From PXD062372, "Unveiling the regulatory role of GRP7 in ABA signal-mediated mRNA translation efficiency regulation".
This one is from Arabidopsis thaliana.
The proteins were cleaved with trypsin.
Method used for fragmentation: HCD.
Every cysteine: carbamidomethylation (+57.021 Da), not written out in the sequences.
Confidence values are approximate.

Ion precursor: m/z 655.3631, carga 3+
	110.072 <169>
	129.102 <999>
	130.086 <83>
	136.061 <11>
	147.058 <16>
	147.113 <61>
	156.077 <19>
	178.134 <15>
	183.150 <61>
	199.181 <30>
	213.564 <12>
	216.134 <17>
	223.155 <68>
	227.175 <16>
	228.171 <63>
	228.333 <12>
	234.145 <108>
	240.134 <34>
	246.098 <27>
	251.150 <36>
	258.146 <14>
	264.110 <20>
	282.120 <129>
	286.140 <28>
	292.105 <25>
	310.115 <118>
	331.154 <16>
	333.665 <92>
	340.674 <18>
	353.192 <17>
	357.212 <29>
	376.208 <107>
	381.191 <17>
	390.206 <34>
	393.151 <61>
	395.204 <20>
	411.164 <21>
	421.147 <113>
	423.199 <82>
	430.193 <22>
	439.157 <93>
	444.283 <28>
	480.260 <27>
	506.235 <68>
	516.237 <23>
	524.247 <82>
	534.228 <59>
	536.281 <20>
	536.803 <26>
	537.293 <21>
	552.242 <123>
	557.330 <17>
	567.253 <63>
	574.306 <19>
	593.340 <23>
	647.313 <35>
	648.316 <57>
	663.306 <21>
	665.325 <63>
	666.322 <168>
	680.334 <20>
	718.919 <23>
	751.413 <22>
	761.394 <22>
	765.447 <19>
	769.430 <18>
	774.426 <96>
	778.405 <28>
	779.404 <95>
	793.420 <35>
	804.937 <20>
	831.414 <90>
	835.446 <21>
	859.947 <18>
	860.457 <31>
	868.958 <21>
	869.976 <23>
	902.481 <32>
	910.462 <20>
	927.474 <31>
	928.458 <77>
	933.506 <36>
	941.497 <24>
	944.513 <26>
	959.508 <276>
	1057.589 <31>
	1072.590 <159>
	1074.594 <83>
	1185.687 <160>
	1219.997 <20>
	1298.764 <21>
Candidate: VKEGDHIIIGQCR[Methyl]PLSK
How sure: 45%
Not ruled out: VKEGDHLIIGQCR[Methyl]PLSK - 45%
The sequence fits with Ile and with Leu.
Assigned peaks for the first candidate: 129.102 y1-H2O | 959.508 y8 | 110.072 immonium H | 666.322 b6 | 1185.687 y10 | 1072.590 y9 | 310.115 internal GDH | 234.145 y2 | 774.426 y6 | 779.404 b7 | 439.157 internal EGDH | 333.665 b6^2+ | 130.086 y1-NH3 | 423.199 internal GDHI | 228.171 b2 | 147.113 y1 | 648.316 b6-H2O | 390.206 b7^2+ | 902.481 y7 | 860.457 y15-NH3^2+ | 357.212 b3 | 444.283 y4 | 480.260 y8^2+ | 536.803 y9^2+ | 941.497 y8-H2O | 516.237 internal GQCR[Methyl] | 593.340 y10^2+ | 761.394 b7-H2O | 751.413 a7 | 430.193 internal KEGD | 868.958 y15^2+ | 1298.764 y11 | 859.947 y15-H2O^2+ | 216.134 y2-H2O